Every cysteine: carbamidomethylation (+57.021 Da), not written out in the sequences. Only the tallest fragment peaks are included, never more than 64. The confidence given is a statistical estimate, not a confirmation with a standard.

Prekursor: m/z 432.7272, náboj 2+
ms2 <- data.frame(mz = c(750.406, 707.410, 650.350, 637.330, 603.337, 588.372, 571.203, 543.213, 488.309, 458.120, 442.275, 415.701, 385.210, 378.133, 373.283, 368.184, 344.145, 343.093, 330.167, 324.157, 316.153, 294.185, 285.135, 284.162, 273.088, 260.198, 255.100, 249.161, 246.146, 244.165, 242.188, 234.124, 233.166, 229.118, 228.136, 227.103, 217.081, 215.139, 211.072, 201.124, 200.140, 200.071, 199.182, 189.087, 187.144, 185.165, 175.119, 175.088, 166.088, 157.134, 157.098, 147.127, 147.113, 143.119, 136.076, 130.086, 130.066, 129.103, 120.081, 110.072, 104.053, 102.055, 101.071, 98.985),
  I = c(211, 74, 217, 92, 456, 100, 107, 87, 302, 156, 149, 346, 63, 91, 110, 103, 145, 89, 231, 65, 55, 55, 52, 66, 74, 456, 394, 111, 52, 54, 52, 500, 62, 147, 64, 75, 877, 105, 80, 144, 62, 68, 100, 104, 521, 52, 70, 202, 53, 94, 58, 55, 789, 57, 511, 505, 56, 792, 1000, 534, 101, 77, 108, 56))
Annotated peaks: 147.11 (y1) | 260.20 (y2) | 373.28 (y3) | 488.31 (y4) | 603.34 (y5) | 750.41 (y6) | 129.10 (y1-H2O) | 130.09 (y1-NH3) | 242.19 (y2-H2O) | 234.12 (a2) | 344.15 (int. DDI) | 378.13 (int. FDD) | 120.08 (immonium F)
Candidates: {"NFDDILK": 0.50, "NFDDLLK": 0.50}
Leucine and isoleucine cannot be told apart here.
Observed mass: 863.440 Da

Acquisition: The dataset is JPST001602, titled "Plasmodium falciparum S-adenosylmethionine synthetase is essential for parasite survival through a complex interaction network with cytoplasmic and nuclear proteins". Sample conditions: organism: Plasmodium falciparum; strain: NF54; extract: streptavidin pull-down of biotinylated proteins; method: nanoLC-MS/MS Orbitrap Exploris 480 DDA positive mode. Peptides were generated by digestion with trypsin. MS/MS fragmentation: HCD.